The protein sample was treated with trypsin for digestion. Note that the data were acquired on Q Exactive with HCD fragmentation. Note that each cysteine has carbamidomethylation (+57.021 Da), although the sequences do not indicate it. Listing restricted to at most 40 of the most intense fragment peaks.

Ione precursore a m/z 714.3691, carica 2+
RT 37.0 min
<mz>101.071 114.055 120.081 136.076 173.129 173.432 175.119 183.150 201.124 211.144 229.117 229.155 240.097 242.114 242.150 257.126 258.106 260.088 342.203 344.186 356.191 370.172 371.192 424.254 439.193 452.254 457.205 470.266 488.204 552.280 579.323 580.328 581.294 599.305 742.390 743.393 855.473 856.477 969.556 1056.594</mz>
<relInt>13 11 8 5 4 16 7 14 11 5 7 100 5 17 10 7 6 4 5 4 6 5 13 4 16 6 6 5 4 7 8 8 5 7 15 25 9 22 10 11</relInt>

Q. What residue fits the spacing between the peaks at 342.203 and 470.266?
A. The separation is 128.063, consistent with glutamine (Q) at residue mass 128.059.

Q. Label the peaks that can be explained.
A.
mz,ion
101.071,imm. Q
201.124,a2
211.144,y2-H2O
229.117,b2
229.155,y2
260.088,int(SGD)
342.203,b3
344.186,y3
371.192,int(LQE)
452.254,b4-H2O
470.266,b4
581.294,b5-H2O
599.305,b5

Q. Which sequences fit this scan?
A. EVLQELSGDLDPI (high, 99%)

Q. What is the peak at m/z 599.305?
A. The annotation at m/z 599.305 is b5, which stands for the first 5 residues (EVLQE), charge 1+.